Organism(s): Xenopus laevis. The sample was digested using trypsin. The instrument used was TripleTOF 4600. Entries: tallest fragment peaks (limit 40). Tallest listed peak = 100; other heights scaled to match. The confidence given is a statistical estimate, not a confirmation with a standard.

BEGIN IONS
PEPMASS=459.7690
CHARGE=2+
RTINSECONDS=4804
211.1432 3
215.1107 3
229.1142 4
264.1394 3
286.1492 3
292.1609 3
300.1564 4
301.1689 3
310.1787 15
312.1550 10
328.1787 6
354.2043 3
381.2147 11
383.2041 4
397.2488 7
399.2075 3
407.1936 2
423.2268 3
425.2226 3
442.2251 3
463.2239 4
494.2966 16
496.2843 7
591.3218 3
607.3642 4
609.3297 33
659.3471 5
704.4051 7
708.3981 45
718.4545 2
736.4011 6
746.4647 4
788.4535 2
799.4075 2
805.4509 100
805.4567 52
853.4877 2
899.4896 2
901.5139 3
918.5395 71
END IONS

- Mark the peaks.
  y2 +YK at 310.1787, y3 +A at 381.2147, y5 +EV at 609.3297, y6 +V at 708.3981, y7 +P at 805.4509, b2 +LP at 211.1432, y5-18 at 591.3218, precursor at 918.5395, int EVA at 300.1564, int EVAY at 463.2239, int PVEVAY at 659.3471

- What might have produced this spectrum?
  LPVEVAYK (fairly confident)